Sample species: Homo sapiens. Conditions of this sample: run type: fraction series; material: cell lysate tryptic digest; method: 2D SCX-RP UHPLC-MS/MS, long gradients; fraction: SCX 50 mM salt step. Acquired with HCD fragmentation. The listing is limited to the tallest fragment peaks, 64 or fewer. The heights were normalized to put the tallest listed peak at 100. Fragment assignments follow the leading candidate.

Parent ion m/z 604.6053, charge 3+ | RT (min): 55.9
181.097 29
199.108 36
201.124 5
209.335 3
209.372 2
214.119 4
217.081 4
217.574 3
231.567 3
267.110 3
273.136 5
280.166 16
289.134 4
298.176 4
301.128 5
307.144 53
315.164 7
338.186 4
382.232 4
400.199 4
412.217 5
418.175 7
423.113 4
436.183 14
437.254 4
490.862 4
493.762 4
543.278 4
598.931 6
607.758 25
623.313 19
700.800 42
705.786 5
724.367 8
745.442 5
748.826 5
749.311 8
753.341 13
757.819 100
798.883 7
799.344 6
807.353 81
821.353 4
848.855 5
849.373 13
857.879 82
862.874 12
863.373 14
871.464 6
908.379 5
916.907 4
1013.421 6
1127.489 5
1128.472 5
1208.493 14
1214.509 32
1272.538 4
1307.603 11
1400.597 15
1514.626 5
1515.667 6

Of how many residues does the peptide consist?
The peptide has 14 residues.

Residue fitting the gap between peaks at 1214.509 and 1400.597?
For a gap of 186.088, the match is tryptophan (W), with residue mass 186.079.

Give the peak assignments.
y2 (307.144); y3 (436.183); y7 (1013.421); y8 (1127.489); y9 (1214.509); y9^2+ (607.758); y10 (1400.597); y10^2+ (700.800); y11 (1514.626); y11^2+ (757.819); y12^2+ (807.353); y13^2+ (857.879); b2 (199.108); b3 (298.176); b4 (412.217); b12^2+ (753.341); y2-H2O (289.134); y3-H2O (418.175); y11-H2O^2+ (748.826); y11-NH3^2+ (749.311); y13-NH3^2+ (849.373); b2-H2O (181.097); b3-H2O (280.166); prec-NH3^3+ (598.931); int. TV (201.124); int. VN (214.119); int. NW-CO (273.136); int. NW (301.128); int. TVN (315.164); int. VNW (400.199)

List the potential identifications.
* PTVNWSNERYEEC[Carbamidomethyl]K: 99%